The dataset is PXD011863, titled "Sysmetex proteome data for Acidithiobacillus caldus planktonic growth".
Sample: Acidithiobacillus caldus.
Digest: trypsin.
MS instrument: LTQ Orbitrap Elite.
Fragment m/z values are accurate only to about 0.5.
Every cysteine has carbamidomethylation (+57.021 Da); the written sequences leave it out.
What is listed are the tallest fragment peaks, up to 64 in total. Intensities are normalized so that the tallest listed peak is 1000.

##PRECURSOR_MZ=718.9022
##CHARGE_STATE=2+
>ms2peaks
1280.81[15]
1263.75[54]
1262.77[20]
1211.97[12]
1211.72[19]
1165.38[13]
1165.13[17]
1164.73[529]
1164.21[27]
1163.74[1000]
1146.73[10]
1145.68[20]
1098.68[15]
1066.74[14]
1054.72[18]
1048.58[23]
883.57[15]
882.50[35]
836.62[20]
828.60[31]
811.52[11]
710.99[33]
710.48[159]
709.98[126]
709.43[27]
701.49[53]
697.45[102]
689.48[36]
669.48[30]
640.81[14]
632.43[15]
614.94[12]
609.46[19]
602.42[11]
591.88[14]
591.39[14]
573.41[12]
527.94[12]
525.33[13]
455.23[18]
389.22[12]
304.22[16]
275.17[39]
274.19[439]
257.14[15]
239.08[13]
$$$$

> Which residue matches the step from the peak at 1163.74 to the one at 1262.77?
The peaks are 99.03 apart, matching valine (V) with residue mass 99.07.

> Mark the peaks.
  1163.74 b11+
  274.19 y2+
  709.98 precursor-H2O++
  828.60 y7+
  1048.58 b10+
  1262.77 b12+
  609.46 b6+
  632.43 y5+

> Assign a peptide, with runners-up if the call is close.
HAISTVVPSRDVR
Confidence: 99%

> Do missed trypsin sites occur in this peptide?
The sequence shows 1: after R10.

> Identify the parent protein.
RNA-binding protein Hfq (hfq, A0A1E7YTU3), residues 60 to 72.